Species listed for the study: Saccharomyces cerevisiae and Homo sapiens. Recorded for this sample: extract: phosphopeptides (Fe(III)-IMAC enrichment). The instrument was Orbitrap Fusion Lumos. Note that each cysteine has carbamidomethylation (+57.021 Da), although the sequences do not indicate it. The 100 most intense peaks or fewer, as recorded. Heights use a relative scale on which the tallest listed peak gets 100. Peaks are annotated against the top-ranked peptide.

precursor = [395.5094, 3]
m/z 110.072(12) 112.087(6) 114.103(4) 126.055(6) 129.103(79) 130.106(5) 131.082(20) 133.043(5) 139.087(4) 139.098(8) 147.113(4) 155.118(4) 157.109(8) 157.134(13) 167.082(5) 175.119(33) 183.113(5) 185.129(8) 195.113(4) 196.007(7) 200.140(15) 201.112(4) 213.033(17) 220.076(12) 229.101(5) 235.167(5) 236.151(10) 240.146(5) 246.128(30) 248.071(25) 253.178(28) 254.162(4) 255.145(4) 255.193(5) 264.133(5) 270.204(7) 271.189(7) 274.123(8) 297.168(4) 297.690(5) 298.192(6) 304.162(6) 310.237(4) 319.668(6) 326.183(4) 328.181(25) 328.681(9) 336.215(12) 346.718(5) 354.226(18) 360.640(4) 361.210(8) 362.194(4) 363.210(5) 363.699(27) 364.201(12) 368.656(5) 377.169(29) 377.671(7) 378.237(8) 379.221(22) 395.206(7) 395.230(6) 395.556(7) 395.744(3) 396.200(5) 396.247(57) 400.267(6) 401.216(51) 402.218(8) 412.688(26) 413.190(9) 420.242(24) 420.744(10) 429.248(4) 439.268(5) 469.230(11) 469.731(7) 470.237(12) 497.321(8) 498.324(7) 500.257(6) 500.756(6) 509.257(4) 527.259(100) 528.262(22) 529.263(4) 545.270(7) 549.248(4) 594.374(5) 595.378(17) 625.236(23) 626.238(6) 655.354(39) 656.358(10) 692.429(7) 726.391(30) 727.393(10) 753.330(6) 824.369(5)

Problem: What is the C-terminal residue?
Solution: Arginine (R).

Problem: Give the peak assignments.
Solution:
  175.12 y(1)
  304.16 y(2)
  401.22 y(3)
  201.11 y(3)^2
  625.24 y(5)
  753.33 y(6)
  377.17 y(6)^2
  824.37 y(7)
  412.69 y(7)^2
  469.23 y(8)^2
  549.25 y(9)^2
  248.07 b(2)
  157.11 y(1)-18
  470.24 y(4)-98
  527.26 y(5)-98
  264.13 y(5)-98^2
  655.35 y(6)-98
  328.18 y(6)-98^2
  368.66 y(6)-17^2
  726.39 y(7)-98
  363.70 y(7)-98^2
  420.24 y(8)-98^2
  500.26 y(9)-98^2
  220.08 a(2)
  157.13 internal-LA-28
  185.13 internal-LA
  200.14 internal-AK
  246.13 internal-CL-28
  274.12 internal-CL
  112.09 R-17 immonium
  133.04 C(cam) immonium
  328.68 y(6)-98^2 iso1
  364.20 y(7)-98^2 iso1
  377.67 y(6)^2 iso1
  402.22 y(3) iso1
  413.19 y(7)^2 iso1
  420.74 y(8)-98^2 iso1
  469.73 y(8)^2 iso1
  500.76 y(9)-98^2 iso1
  528.26 y(5)-98 iso1
  529.26 y(5)-98 iso2
  626.24 y(5) iso1
  656.36 y(6)-98 iso1
  727.39 y(7)-98 iso1

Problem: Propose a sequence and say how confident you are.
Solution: SCLAKGS(+79.97)PER
Conf.: very high